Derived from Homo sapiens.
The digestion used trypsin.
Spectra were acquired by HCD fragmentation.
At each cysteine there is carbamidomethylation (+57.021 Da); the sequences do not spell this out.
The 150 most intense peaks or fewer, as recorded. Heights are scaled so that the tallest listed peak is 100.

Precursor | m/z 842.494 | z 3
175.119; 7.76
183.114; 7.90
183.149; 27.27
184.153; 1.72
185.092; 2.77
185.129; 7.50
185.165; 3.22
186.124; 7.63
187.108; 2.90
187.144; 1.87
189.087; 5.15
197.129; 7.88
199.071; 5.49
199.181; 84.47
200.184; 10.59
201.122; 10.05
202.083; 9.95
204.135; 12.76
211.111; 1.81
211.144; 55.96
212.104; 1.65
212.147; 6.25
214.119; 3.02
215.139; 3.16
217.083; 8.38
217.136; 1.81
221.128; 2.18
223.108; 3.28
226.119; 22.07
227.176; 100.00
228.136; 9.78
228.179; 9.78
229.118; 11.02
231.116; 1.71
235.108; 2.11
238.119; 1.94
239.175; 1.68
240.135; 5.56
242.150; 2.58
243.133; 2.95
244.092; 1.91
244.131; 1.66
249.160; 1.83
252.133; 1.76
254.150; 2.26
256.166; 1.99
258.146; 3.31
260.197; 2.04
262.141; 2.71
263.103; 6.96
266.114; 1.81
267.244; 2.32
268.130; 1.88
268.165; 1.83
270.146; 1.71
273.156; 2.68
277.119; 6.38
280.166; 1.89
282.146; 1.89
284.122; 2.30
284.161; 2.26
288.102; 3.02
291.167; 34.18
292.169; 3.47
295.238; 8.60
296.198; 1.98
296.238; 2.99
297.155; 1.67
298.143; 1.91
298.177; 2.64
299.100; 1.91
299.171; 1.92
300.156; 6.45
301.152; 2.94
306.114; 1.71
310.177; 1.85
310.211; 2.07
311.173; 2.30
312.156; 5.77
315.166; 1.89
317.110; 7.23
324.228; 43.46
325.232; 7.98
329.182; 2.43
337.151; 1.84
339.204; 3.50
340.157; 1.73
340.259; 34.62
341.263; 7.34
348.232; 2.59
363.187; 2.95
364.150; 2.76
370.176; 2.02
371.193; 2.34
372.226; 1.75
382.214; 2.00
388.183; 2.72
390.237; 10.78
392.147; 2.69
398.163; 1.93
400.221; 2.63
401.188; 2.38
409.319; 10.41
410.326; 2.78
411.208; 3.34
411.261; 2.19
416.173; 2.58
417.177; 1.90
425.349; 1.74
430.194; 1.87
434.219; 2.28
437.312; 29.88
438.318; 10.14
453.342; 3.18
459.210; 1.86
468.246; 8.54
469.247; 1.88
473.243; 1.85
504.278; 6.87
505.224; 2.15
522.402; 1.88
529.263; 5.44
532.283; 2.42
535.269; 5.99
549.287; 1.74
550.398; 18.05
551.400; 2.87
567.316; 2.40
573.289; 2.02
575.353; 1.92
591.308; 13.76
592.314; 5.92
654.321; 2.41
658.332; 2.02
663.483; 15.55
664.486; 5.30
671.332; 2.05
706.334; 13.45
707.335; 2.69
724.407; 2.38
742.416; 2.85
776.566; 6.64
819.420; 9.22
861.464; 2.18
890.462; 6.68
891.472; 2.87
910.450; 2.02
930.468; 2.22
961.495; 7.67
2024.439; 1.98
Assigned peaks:
y_2 +GK: 204.135
y_3 +S: 291.167
y_4 +V: 390.237
y_5 +N: 504.278
y_6 +S: 591.308
y_7 +D: 706.334
y_8 +L: 819.420
y_9 +A: 890.462
y_10 +A: 961.495
b_2 +LI: 227.176
b_3 +I: 340.259
b_4 +L: 453.342
b_5 +P: 550.398
b_6 +L: 663.483
b_7 +I: 776.566
y_2-H2O: 186.124
y_2-NH3: 187.108
y_3-H2O: 273.156
y_4-H2O: 372.226
y_5-NH3^2: 244.131
a_2: 199.181
a_4: 425.349
a_5: 522.402
internal IS-H2O: 183.114
internal LP-CO: 183.149
internal AL: 185.129
internal IT-CO: 187.144
internal IT-H2O: 197.129
internal IS: 201.122
internal SN: 202.083
internal LP: 211.144
internal NV: 214.119
internal IT: 215.139
internal GVA: 228.136
internal LD: 229.118
internal TGV-H2O: 240.135
internal VAA: 242.150
internal AAL: 256.166
internal TGV: 258.146
internal SSM-H2O: 288.102
internal DSN-H2O: 299.100
internal GVAA: 299.171
internal ALD: 300.156
internal SNV: 301.152
internal SSM: 306.114
internal DSN: 317.110
internal ILP: 324.228
internal TGVA: 329.182
internal AALD: 371.193
internal SNVS: 388.183
internal LDSN: 430.194
internal IILP: 437.312
internal LP-CO 13C: 184.153
a_2 13C: 200.184
internal LP 13C: 212.147
b_2 13C: 228.179
y_3 13C: 292.169
internal ILP 13C: 325.232
b_3 13C: 341.263
internal IILP 13C: 438.318
b_5 13C: 551.400
y_6 13C: 592.314
b_6 13C: 664.486
y_7 13C: 707.335
y_9 13C: 891.472
Putative IDs:
- LIILPLIISSMITGVAALDSNVSGK (99%)
Mods: none
Elemental formula: C114H201N27O34S
Explained intensity: 74%
Species: Homo sapiens
Observed mass: 2524.460 Da
Stretches of unproven order: I8-V15, G24-K25